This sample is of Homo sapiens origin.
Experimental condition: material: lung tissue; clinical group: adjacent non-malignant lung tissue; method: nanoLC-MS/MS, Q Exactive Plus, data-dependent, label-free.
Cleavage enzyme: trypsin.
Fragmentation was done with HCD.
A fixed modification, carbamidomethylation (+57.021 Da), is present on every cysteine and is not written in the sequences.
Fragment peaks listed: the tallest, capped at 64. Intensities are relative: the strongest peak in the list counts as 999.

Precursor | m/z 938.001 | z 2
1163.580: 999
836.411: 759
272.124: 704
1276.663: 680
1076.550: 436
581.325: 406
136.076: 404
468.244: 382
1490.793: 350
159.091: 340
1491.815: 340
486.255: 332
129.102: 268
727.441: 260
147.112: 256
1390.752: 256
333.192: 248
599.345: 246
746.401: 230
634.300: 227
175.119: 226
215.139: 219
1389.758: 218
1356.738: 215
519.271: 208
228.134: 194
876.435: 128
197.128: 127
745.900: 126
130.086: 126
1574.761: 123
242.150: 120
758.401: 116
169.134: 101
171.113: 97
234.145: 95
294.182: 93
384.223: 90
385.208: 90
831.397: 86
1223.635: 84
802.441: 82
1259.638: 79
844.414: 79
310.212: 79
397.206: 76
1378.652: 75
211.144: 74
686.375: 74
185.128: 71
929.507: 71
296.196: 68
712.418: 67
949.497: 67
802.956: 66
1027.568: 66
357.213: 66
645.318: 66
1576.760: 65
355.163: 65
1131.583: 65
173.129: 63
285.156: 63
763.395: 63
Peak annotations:
129.102: y1-18
130.086: y1-17
147.112: y1
159.091: Imm-W
197.128: int(LT-18)
215.139: int(LT)
228.134: int(IN)
272.124: b3
333.192: y2
357.213: a4
385.208: b4
468.244: b5-18
486.255: b5
519.271: y3
581.325: b6-18
599.345: b6
634.300: y4
686.375: y11-18^2
712.418: b7
745.900: y12^2
763.395: b14-17^2
802.441: y13^2
876.435: y6
1076.550: y8
1163.580: y9
1259.638: y10-17
1276.663: y10
1356.738: b13
1389.758: y11
1390.752: y11 iso1
1490.793: y12
Interpretation: GDVLTLLSSINKDWWK (almost certain)
Intensity explained: 65% | Organism: Homo sapiens | Neutral mass: 1873.987 Da